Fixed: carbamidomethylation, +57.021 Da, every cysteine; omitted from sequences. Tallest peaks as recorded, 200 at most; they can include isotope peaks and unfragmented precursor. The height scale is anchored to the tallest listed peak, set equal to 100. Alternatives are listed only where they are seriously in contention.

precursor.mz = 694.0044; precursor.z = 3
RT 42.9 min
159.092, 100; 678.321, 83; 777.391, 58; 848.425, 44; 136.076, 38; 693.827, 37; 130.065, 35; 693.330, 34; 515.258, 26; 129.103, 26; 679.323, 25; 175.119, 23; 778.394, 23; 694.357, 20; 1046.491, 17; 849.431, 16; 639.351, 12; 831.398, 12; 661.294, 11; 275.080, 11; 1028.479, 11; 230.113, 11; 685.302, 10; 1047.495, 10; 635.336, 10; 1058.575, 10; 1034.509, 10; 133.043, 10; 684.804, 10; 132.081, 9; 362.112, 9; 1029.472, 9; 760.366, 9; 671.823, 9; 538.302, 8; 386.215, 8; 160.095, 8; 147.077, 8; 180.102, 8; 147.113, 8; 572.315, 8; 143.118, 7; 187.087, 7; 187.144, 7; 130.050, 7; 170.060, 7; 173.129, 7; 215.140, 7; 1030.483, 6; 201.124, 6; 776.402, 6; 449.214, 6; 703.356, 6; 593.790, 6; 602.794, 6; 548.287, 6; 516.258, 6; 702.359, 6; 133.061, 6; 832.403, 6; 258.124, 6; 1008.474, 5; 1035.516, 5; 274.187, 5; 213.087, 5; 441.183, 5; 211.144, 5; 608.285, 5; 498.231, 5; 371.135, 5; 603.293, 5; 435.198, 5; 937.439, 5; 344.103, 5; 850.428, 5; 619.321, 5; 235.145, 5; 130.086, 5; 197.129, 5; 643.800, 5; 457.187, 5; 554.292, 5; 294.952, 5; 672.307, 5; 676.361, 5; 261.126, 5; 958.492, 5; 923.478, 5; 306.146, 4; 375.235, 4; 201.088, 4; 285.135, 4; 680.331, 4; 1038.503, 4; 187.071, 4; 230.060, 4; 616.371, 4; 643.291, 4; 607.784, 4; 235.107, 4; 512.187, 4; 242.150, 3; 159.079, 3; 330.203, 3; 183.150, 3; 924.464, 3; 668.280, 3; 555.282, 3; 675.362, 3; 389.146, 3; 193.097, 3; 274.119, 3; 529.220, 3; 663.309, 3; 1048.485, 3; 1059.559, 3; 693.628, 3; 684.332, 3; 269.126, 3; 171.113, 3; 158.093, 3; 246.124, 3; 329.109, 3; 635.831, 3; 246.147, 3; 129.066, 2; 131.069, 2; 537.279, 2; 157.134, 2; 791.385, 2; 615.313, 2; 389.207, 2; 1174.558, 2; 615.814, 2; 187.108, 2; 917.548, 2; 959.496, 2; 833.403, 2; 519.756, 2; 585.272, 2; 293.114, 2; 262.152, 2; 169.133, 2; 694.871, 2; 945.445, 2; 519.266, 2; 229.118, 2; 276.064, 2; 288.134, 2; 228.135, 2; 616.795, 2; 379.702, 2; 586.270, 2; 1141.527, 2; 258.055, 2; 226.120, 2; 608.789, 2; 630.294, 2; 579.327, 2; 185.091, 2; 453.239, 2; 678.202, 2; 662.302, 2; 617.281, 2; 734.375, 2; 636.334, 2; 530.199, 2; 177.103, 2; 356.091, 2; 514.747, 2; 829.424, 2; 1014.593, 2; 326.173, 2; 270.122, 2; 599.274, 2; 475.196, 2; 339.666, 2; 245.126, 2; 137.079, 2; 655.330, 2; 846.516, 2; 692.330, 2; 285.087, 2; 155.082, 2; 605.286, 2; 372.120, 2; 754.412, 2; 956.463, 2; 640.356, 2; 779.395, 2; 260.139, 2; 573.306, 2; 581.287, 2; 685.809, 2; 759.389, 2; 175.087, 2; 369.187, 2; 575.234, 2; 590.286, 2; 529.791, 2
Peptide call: CNSIKVEGGTWAVYERPN (firm)
PTMs: only the fixed ones
Formula: C90H138N26O29S
Monoisotopic mass: 2078.9844 Da
Precursor mass error: +3.4 ppm
Share of listed intensity explained: 51%
Protein's organism: Homo sapiens
Observed mass: 2078.991 Da
Stretches of unproven order: C1-N2, K5-V6
Peak identities: a1 133.043; y1 133.061; imm(Y) 136.076; imm(Y) 13C 137.079; internal AV-CO 143.118; imm(W) 159.092; imm(W) 13C 160.095; internal AV 171.113; internal SI-CO 173.129; internal EG 187.071; internal SI 201.124; y2-NH3 213.087; internal VE 229.118; y2 230.113; b2-NH3 258.055; internal WA 258.124; internal TW-CO 260.139; internal TW-H2O 270.122; b2 275.080; internal TW 288.134; internal YE 293.114; y5^2 339.666; b3-H2O 344.103; b3 362.112; y3-NH3 369.187; y3 386.215; internal YER 449.214; b4-H2O 457.187; b4 475.196; y4-NH3 498.231; b10-H2O^2 514.747; y4 515.258; y4 13C 516.258; b5-H2O 585.272; b11-H2O^2 607.784; b11-H2O^2 13C 608.285; b11-H2O^2 13C2 608.789; b11^2 616.795; b12-NH3^2 643.800; y5-NH3 661.294; y5-NH3 13C 662.302; y5 678.321; y5 13C 679.323; y5 13C2 680.331; b6 702.359; y6-NH3 760.366; y6 777.391; y6 13C 778.394; y6 13C2 779.395; b7 831.398; b7 13C 832.403; b7 13C2 833.403; y7 848.425; y7 13C 849.431; y7 13C2 850.428; b9 945.445; b10-H2O 1028.479; y8 1034.509; y8 13C 1035.516; b10 1046.491; b10 13C 1047.495; y10-H2O 1174.558

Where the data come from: In terms of species, the sample is from Homo sapiens. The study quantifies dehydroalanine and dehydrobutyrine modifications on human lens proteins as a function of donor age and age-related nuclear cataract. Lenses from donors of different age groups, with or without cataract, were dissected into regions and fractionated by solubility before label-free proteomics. Experimental condition: material: lens fiber cells; extract: urea-insoluble fraction; lens region: outer nucleus. Enzyme used for proteolysis: trypsin. Instrument: Q Exactive (fragmentation by HCD).